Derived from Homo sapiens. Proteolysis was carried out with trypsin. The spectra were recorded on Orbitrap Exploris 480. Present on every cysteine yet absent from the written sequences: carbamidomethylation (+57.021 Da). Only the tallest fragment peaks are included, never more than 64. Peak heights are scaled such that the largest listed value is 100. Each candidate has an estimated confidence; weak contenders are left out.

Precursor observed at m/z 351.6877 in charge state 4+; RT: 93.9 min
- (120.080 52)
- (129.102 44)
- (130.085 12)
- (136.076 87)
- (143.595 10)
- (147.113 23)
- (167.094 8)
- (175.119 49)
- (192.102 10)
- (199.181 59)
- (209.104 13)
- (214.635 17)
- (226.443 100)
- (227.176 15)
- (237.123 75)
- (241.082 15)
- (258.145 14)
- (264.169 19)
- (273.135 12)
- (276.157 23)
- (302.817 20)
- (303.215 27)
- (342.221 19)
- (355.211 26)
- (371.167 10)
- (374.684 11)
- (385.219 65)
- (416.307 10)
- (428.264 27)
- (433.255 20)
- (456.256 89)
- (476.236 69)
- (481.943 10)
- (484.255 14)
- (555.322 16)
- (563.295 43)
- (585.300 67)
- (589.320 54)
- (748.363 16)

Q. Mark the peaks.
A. 147.113 y1, 355.211 y3, 484.255 y4, 585.300 y5, 748.363 y6, 374.684 y6^2, 385.219 b3, 456.256 b4, 555.322 b5, 129.102 y1-H2O, 130.085 y1-NH3, 428.264 a4, 136.076 imm(Y)

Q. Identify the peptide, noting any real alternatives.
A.
1. IRDAVTYTEHAK 99%

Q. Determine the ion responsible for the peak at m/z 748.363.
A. The peak at m/z 748.363 is assigned to y6, which represents the last 6 residues (YTEHAK), charge 1+.

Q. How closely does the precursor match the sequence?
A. Against the calculated m/z of 351.6874, the error is +0.9 ppm.

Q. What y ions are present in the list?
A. y1, y3, y4, y5 and y6.